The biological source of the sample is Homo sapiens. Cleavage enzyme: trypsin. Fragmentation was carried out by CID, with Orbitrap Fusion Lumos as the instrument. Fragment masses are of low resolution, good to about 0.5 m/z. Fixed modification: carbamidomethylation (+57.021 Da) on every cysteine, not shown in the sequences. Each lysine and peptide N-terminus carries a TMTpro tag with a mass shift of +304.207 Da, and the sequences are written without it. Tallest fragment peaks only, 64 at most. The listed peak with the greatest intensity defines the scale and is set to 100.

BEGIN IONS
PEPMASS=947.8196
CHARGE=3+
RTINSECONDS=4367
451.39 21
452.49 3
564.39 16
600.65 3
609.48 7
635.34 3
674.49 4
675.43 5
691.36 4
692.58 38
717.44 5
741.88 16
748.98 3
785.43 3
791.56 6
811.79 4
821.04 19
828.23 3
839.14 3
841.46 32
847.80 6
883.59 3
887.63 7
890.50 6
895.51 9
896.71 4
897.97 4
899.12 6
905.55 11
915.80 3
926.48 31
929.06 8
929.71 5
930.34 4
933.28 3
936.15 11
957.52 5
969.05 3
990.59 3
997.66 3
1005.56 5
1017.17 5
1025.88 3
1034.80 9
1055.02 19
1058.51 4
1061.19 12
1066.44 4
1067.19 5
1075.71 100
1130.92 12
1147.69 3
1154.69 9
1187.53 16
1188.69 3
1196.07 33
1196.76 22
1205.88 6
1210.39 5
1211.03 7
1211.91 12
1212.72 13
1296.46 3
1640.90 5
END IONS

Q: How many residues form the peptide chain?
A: Peptide length = 22 residues.

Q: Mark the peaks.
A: 451.39 y1 | 452.49 y1 M+1 | 564.39 y2 | 635.34 b4 | 692.58 y3 | 791.56 y4 | 828.23 y12^2+ | 887.63 y5-H2O | 895.51 b16-H2O^2+ | 905.55 y5 | 957.52 b8 | 969.05 b17^2+ | 1017.17 b18-H2O^2+ | 1034.80 y6 | 1058.51 b9 | 1075.71 y17^2+ or b19^2+ | 1130.92 b20-H2O^2+ or y7-NH3 | 1187.53 b10 | 1188.69 b10 M+1 | 1196.07 b21^2+ | 1211.91 y21^2+

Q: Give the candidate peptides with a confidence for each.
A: DAGSGPPATEGSM[Oxidation]DTLENVQLK
Estimated probability: 99%
Also possible: n/a